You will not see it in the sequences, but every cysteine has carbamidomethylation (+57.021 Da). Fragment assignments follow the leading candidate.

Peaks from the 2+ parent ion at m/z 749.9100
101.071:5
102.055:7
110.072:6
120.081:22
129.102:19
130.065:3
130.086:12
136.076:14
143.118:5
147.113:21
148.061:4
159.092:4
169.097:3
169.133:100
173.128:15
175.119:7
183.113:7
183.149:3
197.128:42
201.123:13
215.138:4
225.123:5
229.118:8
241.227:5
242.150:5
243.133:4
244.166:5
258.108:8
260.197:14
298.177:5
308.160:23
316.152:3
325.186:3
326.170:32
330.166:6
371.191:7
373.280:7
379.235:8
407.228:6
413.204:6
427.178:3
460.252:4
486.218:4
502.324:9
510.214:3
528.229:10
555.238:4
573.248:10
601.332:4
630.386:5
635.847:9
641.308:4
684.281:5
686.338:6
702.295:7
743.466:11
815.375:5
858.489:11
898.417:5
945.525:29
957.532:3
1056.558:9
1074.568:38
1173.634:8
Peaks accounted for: immonium Q = 101.071; a1 = 102.055; y1-18 = 129.102; y1-17 = 130.086; y1 = 147.113; internal VP-28 = 169.133; internal VP = 197.128; a2 = 201.123; internal EI-28 = 215.138; internal EI-18 = 225.123; b2 = 229.118; internal LQ = 242.150; internal EI = 243.133; internal QE = 258.108; y2 = 260.197; a3 = 298.177; b3-18 = 308.160; internal VES = 316.152; b3 = 326.170; internal LQE = 371.191; y3 = 373.280; b4-18 = 407.228; internal PVES = 413.204; internal DLQE = 486.218; y4 = 502.324; internal PVESD = 528.229; y5 = 630.386; y11(2+) = 635.847; b6 = 641.308; y6 = 743.466; y7 = 858.489; y8 = 945.525; y9-18 = 1056.558; y9 = 1074.568; y10 = 1173.634
Call: Q(deam)VPVESDLQEIIK (confidence 85%) / QVPVESDLQEIIK as its M+1 isotope (confidence 5%)
Deamidation and a 13C precursor both add about 1 Da.
Modified residues: deamidation on Q1
Elemental formula: C66H111N15O24
Error: +8.5 ppm
Explained intensity: 74%
Cleavages seen: 11 of 12

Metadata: Species: Homo sapiens. Recorded for this sample: material: peripheral blood mononuclear cells; treatment: inflammatory stimulation; extract: cytoplasmic protein fraction; method: Q Exactive, shotgun LC-MS/MS. Proteolysis was carried out with trypsin. These are HCD spectra.